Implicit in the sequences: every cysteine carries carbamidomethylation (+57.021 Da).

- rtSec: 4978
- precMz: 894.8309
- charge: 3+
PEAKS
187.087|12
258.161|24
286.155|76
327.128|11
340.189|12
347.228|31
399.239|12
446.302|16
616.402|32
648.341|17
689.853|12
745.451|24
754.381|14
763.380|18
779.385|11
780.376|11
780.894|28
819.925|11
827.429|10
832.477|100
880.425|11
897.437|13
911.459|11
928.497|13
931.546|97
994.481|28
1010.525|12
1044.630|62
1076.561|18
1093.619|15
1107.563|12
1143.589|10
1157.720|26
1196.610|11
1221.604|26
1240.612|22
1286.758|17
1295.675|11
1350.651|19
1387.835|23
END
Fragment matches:
347.228 → y3
446.302 → y4
616.402 → y6
745.451 → y7
832.477 → y8
931.546 → y9
1044.630 → y10
1157.720 → y11
1286.758 → y12
286.155 → b2
399.239 → b3
827.429 → b7
928.497 → b8
1196.610 → b11
1295.675 → b12
648.341 → b12++
763.380 → b14++
819.925 → b15++
911.459 → b8-NH3
689.853 → b13-H2O++
754.381 → b14-H2O++
258.161 → a2
Candidate: VWLGKDQTGPNVTELLVSEGLVTVK
Estimated confidence: confident, 99%
Other contenders: none close
Modifications: none; Molecular formula: C121H200N30O38; Calculated mass: 2681.4640 Da; Explained intensity: 69%; Bond coverage: 15 of 24; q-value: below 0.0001; Neutral mass: 2681.471 Da
Likely interfering peptide: DNPLENLNTAFDVAEK (2+), giving b3 327.128, y9 994.481, y10 1107.563, y11 1221.604, y12 1350.651

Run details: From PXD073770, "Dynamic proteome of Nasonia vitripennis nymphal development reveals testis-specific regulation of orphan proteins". Taxonomy: Nasonia vitripennis. Protein digestion was performed with trypsin. Data acquired on Q Exactive HF.